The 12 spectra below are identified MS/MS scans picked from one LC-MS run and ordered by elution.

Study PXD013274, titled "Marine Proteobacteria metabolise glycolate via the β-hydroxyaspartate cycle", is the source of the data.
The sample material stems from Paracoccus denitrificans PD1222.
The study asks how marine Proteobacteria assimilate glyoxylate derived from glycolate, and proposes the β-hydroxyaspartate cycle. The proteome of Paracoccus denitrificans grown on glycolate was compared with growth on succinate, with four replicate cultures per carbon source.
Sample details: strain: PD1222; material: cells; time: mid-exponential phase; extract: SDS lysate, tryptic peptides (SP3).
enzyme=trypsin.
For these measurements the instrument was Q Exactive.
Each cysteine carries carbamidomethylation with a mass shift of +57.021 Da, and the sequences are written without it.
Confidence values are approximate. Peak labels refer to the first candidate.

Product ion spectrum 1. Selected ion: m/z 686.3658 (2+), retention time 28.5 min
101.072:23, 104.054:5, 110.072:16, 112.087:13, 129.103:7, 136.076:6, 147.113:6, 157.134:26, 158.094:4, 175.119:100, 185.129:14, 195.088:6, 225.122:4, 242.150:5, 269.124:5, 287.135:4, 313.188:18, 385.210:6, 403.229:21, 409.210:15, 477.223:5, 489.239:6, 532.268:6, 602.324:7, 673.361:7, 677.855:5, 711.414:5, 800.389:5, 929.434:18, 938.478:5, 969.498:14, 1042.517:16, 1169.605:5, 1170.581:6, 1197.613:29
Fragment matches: Q immonium (101.07), R-NH3 immonium (112.09), a2 (157.13), y1-NH3 (158.09), y1 (175.12), b2 (185.13), internal-LQ (242.15), y2-NH3 (287.14), b3 (313.19), y3 (403.23), y6²⁺ (409.21), y4 (532.27), parent-NH3²⁺ (677.86), b6 (711.41), y6-NH3 (800.39), y7-NH3 (929.43), b8 (969.50), y8-NH3 (1042.52), y9-H2O (1169.61), y9-NH3 (1170.58), b10 (1197.61)
Rank 1: ALQIEREEVER (99%)
Calculated monoisotopic mass: 1370.7154 Da; Organism: Paracoccus denitrificans

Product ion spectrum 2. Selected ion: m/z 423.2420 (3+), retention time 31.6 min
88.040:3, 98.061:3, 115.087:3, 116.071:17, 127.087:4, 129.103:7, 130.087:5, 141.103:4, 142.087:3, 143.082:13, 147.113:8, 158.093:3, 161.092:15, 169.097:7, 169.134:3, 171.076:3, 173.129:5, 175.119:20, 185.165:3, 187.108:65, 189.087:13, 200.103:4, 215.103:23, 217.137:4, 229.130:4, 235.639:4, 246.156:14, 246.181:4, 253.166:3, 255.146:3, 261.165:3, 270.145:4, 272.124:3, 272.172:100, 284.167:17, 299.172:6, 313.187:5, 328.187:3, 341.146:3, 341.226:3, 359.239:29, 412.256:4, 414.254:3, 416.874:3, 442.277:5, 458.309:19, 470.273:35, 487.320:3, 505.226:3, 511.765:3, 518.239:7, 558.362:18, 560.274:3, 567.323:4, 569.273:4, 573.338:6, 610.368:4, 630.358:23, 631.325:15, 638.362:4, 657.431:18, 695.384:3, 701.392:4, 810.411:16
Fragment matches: D immonium (88.04), b2-NH3²⁺ (127.09), y1-NH3 (158.09), y1 (175.12), y2-NH3 (229.13), b4²⁺ (235.64), y2 (246.16), b2-NH3 (253.17), internal-GDV (272.12), b5²⁺ (284.17), internal-DVL (328.19), internal-PAGD (341.15), b3 (341.23), y3 (359.24), a4 (442.28), y4 (458.31), b4 (470.27), b5 (567.32), y5 (573.34), a6 (610.37), y6 (630.36), b6 (638.36), b7 (695.38), y7 (701.39), b8 (810.41)
Rank 1: LRAEPAGDVLAR (99%)
Calculated monoisotopic mass: 1266.7044 Da; Organism: Paracoccus denitrificans

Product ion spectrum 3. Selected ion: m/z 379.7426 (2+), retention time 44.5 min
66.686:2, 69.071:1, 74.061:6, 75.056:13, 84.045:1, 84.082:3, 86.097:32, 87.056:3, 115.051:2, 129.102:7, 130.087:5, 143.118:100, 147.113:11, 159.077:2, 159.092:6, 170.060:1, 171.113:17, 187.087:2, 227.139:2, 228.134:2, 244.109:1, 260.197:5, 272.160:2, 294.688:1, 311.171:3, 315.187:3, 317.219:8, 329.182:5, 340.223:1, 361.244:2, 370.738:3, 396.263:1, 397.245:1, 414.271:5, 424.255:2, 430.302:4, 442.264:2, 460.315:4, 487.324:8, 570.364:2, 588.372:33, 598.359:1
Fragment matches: T immonium (74.06), K-NH3 immonium (84.08), L/I immonium (86.10), y1-H2O (129.10), y1-NH3 (130.09), a2 (143.12), y1 (147.11), internal-TG (159.08), b2 (171.11), internal-GLG (228.13), y2 (260.20), b3 (272.16), y6²⁺ (294.69), b4-H2O (311.17), y3 (317.22), b4 (329.18), parent-H2O²⁺ (370.74), a5 (414.27), b5-H2O (424.26), y4 (430.30), b5 (442.26), y5 (487.32), y6-H2O (570.36), y6 (588.37)
Rank 1: GITGLGLK (99%)
Calculated monoisotopic mass: 757.4698 Da; Organism: Paracoccus denitrificans

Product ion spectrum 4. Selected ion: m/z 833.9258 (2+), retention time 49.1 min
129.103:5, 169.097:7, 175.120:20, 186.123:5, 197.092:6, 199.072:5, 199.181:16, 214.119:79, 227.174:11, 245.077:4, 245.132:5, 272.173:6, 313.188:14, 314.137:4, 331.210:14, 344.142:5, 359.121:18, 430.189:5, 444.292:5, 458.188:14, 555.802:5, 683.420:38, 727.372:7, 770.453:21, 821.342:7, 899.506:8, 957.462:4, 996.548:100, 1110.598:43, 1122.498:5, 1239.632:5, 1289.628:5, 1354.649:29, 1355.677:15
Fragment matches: internal-PA (169.10), y1 (175.12), a2 (186.12), b2-NH3 (197.09), b2 (214.12), internal-DE (245.08), b3 (313.19), internal-PES (314.14), y3 (331.21), internal-DEN (359.12), y4 (444.29), internal-NVDE (458.19), y11²⁺ (555.80), y7 (683.42), y14²⁺ (727.37), y8 (770.45), y9 (899.51), y10 (996.55), y11 (1110.60), y12 (1239.63), y13 (1354.65)
Rank 1: VNVDENPESPAALGVR (99%)
Calculated monoisotopic mass: 1665.8322 Da; Organism: Paracoccus denitrificans

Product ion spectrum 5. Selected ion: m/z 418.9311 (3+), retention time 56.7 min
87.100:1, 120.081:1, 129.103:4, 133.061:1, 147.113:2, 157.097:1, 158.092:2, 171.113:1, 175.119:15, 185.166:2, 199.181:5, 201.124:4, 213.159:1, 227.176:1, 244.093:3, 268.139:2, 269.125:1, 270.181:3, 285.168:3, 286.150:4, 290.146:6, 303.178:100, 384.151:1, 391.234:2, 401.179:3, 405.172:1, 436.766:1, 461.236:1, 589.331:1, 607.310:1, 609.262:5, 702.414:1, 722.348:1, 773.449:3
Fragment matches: y1-H2O (129.10), y1 (147.11), b2 (171.11), y2-NH3 (201.12), b3 (270.18), y9²⁺ (436.77), y5 (461.24), y6 (589.33), y7 (702.41), y8 (773.45)
Rank 1: IGVLVALKGDAAK (90%)
Calculated monoisotopic mass: 1253.7707 Da; Organism: Paracoccus denitrificans

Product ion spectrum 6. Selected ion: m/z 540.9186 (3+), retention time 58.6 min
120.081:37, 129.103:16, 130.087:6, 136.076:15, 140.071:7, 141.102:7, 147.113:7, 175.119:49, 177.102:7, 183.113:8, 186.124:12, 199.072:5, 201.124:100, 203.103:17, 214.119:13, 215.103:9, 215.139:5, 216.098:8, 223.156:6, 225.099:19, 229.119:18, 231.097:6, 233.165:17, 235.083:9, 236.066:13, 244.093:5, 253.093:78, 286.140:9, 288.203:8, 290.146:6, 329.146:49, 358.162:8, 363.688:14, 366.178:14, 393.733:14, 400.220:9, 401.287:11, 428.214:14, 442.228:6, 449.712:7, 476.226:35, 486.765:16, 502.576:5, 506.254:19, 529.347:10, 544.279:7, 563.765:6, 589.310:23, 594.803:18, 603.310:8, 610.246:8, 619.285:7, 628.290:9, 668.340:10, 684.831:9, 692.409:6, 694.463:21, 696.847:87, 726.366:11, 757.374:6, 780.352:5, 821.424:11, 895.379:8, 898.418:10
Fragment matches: y1 (175.12), a2 (225.10), b2-H2O (235.08), b2 (253.09), internal-DLG (286.14), y2 (290.15), internal-IED (358.16), y5²⁺ (363.69), b3 (366.18), y7²⁺ (449.71), y3 (476.23), y12³⁺ (502.58), y8²⁺ (506.25), y9²⁺ (563.77), y4 (589.31), b5 (610.25), y10-H2O²⁺ (619.29), y10²⁺ (628.29), y11²⁺ (684.83), y5 (726.37), b7 (780.35), b8 (895.38), y7 (898.42)
Rank 1: DHIEDLGDHIWDR (99%)
Calculated monoisotopic mass: 1619.7328 Da; Organism: Paracoccus denitrificans

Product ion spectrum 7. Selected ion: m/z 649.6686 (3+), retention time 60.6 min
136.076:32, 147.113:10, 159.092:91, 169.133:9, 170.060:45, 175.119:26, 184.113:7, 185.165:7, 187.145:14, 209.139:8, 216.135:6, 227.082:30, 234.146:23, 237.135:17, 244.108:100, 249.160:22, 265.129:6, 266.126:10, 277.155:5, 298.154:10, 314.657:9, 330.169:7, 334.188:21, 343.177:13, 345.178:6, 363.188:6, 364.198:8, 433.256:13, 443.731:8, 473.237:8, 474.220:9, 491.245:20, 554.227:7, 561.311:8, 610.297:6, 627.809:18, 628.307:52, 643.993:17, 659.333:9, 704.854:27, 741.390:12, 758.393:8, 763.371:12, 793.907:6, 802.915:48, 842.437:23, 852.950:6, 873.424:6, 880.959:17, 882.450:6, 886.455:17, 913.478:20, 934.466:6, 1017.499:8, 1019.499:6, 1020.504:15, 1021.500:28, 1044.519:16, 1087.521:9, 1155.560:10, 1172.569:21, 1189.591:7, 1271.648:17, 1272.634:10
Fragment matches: y1 (147.11), W immonium (159.09), internal-VH-CO (209.14), y2-H2O (216.14), y2 (234.15), internal-VH (237.14), b2 (244.11), internal-HQ (266.13), y5²⁺ (314.66), internal-PVH (334.19), b3 (343.18), y3-H2O (345.18), y3 (363.19), internal-VPVH (433.26), b8-NH3²⁺ (443.73), y4-H2O (473.24), y4-NH3 (474.22), y4 (491.25), internal-PVHVQ (561.31), y5-H2O (610.30), y11-NH3²⁺ (627.81), y5 (628.31), parent-NH3³⁺ (643.99), y12²⁺ (704.85), y6 (741.39), y14-H2O²⁺ (793.91), y14²⁺ (802.92), y7 (842.44), y16²⁺ (880.96), b8-NH3 (886.46), y8 (913.48), b9-NH3 (1017.50), y9 (1044.52), y10 (1172.57), b11-NH3 (1189.59), y11 (1271.65)
Rank 1: WGVPVHVQMATIHQESK (99%)
Calculated monoisotopic mass: 1945.9833 Da; Organism: Paracoccus denitrificans

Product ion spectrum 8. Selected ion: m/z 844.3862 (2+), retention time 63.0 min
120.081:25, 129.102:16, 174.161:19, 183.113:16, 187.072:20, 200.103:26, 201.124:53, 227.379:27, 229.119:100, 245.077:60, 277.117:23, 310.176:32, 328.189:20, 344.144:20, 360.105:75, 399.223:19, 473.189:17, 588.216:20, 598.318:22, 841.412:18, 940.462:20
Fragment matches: internal-DA (187.07), internal-AQ (200.10), a2 (201.12), b2 (229.12), internal-DE (245.08), b3-H2O (310.18), b3 (328.19), internal-EVD (344.14), internal-DED (360.11), b4 (399.22), internal-DLDE (473.19), b6 (598.32), b8 (841.41), b9 (940.46)
Rank 1: EVVAQANEVDLDEDAA (90%)
Calculated monoisotopic mass: 1686.7584 Da; Organism: Paracoccus denitrificans

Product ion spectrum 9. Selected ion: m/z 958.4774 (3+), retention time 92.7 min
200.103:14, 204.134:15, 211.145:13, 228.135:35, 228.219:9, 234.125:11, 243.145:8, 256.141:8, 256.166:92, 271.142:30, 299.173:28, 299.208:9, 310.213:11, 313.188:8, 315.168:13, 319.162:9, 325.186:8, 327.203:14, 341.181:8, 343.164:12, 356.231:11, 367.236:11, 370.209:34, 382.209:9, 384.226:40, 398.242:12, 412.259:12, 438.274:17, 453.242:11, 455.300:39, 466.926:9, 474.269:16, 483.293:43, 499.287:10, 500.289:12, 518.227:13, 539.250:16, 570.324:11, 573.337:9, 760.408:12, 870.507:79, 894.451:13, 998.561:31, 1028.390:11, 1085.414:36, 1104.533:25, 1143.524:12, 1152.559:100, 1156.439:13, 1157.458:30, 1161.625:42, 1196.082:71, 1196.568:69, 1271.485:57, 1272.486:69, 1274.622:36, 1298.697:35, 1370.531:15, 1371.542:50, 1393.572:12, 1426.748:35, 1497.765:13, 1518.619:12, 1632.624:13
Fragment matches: internal-AAG (200.10), internal-AGV (228.14), b3 (256.17), internal-AAGV (299.17), a4 (299.21), internal-LAAG (313.19), internal-AGVS (315.17), b4 (327.20), internal-GVSP (341.18), internal-SPGT (343.16), a5 (356.23), b5 (384.23), a6 (455.30), y4 (474.27), b6 (483.29), internal-PGTFD (518.23), b7 (570.32), y5 (573.34), y8 (870.51), y9 (998.56), y22²⁺ (1152.56), y10 (1161.63), y23²⁺ (1196.08), y11 (1298.70), y13 (1426.75)
Rank 1: ALAAGVSPGTFDSAMAGAHYQPSIVALDR (90%)
Calculated monoisotopic mass: 2872.4178 Da; Organism: Paracoccus denitrificans

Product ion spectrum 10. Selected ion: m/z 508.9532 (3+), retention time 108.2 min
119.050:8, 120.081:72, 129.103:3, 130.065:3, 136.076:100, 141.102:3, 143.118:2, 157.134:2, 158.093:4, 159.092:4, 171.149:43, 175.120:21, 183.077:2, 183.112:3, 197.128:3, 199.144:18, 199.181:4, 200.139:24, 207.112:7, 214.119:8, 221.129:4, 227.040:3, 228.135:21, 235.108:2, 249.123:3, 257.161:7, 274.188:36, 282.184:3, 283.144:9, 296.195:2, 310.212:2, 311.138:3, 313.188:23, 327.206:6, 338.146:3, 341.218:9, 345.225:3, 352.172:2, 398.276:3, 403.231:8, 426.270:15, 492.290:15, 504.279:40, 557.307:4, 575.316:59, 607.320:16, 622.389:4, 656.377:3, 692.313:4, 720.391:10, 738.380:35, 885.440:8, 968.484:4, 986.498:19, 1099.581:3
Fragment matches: F immonium (120.08), Y immonium (136.08), y1-NH3 (158.09), a2 (171.15), y1 (175.12), b2 (199.14), internal-NL-CO (200.14), internal-YA-CO (207.11), internal-VN (214.12), internal-TF-CO (221.13), internal-NL (228.14), internal-YA (235.11), internal-TF (249.12), y2-NH3 (257.16), y2 (274.19), internal-FY-CO (283.14), internal-FY (311.14), b3 (313.19), internal-VNL (327.21), internal-NLI (341.22), a4 (398.28), y3 (403.23), b4 (426.27), y4 (504.28), y5-H2O (557.31), y5 (575.32), b6-H2O (622.39), y6 (738.38), y7 (885.44), y8-H2O (968.48), y8 (986.50), y9 (1099.58)
Rank 1: VVNLITFYATEVR (99%)
Calculated monoisotopic mass: 1523.8348 Da; Organism: Paracoccus denitrificans
Another precursor seems to contribute: EHAPWALLDFGIR, charge 3, m/z 508.94; its peaks: b3 (338.15), y3 (345.23), y4 (492.29), y5 (607.32), b6 (692.31)

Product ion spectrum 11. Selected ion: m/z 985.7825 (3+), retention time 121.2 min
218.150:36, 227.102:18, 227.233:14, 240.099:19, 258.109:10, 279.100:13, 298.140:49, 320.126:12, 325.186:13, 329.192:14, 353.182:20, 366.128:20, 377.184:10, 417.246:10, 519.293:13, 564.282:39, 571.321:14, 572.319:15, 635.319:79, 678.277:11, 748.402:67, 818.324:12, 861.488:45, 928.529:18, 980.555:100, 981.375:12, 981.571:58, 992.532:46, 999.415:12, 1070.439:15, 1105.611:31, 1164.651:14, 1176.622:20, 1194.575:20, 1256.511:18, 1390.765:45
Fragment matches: y2 (218.15), b3-H2O (240.10), b3 (258.11), internal-YD (279.10), internal-GFD (320.13), internal-SYD (366.13), y4 (417.25), y5 (564.28), y6-CH4SO (571.32), y6 (635.32), b7 (678.28), y7 (748.40), b9-H2O (818.32), y8 (861.49), y9-CH4SO (928.53), y9 (992.53), b10 (999.42), b11 (1070.44), y10 (1105.61), b13 (1256.51)
Rank 1: EAGFDGTSAYAGESYDASALMLLAM(+15.99)QAAK (90%)
Calculated monoisotopic mass: 2954.3314 Da; Organism: Paracoccus denitrificans

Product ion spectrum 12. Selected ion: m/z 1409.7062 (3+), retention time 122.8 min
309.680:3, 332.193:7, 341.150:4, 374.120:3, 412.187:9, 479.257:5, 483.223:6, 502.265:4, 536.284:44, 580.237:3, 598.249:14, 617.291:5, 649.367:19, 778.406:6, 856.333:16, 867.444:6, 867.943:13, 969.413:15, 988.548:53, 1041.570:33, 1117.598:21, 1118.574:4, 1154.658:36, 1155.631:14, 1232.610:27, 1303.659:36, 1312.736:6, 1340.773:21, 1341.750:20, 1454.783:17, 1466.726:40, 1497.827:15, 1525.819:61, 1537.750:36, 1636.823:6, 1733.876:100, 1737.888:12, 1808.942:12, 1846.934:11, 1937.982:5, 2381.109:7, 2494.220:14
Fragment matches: y3 (332.19), internal-DEE (374.12), y4 (479.26), internal-PDAGAA (483.22), internal-PVAYA (502.27), y5 (536.28), internal-PVAYAD (617.29), y6 (649.37), y7 (778.41), y16²⁺ (867.44), y9 (988.55), b9 (1041.57), y10 (1117.60), b10 (1154.66), y11 (1232.61), y12 (1303.66), b13 (1454.78), y13 (1466.73), a14 (1497.83), b14 (1525.82), y14 (1537.75), y15 (1636.82), y16 (1733.88), b16 (1737.89), b17 (1808.94), y17 (1846.93), b23 (2381.11), b24 (2494.22)
Rank 1: LSLDEDRLVLSVNAPDAGAADEELPVAYADEPLEIGFNAK (99%)
Calculated monoisotopic mass: 4226.0907 Da; Organism: Paracoccus denitrificans